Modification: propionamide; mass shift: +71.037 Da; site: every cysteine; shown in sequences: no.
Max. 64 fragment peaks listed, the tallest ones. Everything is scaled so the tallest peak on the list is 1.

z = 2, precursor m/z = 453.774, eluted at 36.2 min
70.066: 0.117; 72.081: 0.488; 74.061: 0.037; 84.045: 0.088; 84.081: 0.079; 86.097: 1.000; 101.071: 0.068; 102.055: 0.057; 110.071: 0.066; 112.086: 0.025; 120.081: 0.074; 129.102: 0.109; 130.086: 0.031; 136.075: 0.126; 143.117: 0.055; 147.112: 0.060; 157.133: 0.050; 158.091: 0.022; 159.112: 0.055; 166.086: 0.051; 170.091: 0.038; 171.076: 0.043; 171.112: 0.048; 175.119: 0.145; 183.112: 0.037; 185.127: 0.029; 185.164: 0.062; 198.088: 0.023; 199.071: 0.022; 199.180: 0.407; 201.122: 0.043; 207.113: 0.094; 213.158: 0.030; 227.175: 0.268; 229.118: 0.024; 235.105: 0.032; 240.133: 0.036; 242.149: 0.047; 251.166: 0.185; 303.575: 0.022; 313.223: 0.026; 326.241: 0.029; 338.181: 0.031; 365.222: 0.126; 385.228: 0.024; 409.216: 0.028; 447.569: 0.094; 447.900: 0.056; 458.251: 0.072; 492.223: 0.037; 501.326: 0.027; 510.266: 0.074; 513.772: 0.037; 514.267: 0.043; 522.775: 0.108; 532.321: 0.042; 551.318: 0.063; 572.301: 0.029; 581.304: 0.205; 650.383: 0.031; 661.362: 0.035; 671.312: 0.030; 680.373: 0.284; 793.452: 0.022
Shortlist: {"LLVATAYR": "firm"}
Modified residues: none
Intensity explained: 60%
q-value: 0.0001
Ions assigned:
immonium V	72.08
immonium T	74.06
immonium L/I	86.10
immonium R-NH3	112.09
immonium Y	136.08
internal-VA-CO	143.12
y1-NH3	158.09
internal-VA	171.11
y1	175.12
internal-LV-CO	185.16
a2	199.18
internal-AY-CO	207.11
internal-LV	213.16
b2	227.18
internal-AY	235.11
b3	326.24
y2	338.18
y3	409.22
y4	510.27
y5	581.30
y6	680.37
y7	793.45

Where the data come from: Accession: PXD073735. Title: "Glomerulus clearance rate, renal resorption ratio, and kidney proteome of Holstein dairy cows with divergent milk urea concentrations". The sample is from Bos taurus. Proteolysis was carried out with trypsin. Mass spectrometer used: Q Exactive HF.